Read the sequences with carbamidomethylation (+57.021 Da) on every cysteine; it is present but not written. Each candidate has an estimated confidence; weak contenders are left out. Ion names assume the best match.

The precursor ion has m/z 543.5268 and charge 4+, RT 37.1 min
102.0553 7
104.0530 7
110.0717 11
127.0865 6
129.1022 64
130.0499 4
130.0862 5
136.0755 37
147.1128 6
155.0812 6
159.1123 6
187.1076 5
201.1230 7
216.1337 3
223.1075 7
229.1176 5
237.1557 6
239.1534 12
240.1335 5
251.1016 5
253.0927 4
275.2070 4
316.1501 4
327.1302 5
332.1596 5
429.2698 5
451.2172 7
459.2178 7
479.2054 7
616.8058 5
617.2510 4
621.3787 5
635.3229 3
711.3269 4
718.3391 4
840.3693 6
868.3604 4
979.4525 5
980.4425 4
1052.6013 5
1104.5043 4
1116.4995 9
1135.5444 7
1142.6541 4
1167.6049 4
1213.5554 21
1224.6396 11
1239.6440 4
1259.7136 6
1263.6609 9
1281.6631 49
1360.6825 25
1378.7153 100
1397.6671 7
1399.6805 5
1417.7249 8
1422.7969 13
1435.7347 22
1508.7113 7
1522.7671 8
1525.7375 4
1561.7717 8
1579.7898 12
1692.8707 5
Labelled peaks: Imm-E at 102.0553 | Imm-M at 104.0530 | int. GP-CO at 127.0865 | y1-H2O at 129.1022 | y1-NH3 at 130.0862 | Imm-Y at 136.0755 | y1 at 147.1128 | int. GP at 155.0812 | int. SV-CO at 159.1123 | int. SV at 187.1076 | int. VE-CO at 201.1230 | int. SK at 216.1337 | a2 at 223.1075 | int. VE at 229.1176 | y4-NH3++ at 237.1557 | b2 at 251.1016 | y2 at 275.2070 | int. SVE at 316.1501 | int. PGGD at 327.1302 | b3-H2O at 332.1596 | y5 at 621.3787 | b7-H2O at 718.3391 | y9 at 1052.6013 | y11 at 1224.6396 | y12-H2O at 1263.6609 | y12 at 1281.6631 | y13 at 1378.7153 | y14-H2O at 1417.7249 | y14 at 1435.7347 | y15 at 1522.7671 | y16-H2O at 1561.7717 | y16 at 1579.7898 | y17 at 1692.8707
Likeliest peptide: YSVELGSGPGGDMTAKMSKKK (confidence 99%)
Modifications: none
Monoisotopic mass: 2170.0762 Da
Matched intensity: 67%
Backbone bonds with an ion: 12 of 20
Taxon: Mus musculus
Measured neutral mass: 2170.078 Da
Residues the ladder does not order: Y1-S2, V3-E4, G11-D12, M13-K16, M17-K19

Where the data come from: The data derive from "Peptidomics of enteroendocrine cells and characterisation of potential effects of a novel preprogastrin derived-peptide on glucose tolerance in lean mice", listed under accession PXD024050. This sample is of Mus musculus origin. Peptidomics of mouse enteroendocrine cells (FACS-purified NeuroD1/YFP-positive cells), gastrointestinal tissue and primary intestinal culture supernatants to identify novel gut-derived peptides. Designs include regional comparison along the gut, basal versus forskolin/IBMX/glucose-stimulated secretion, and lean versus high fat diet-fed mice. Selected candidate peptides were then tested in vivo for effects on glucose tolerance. The analysis was done without digesting the sample with a protease. MS/MS acquired on Q Exactive.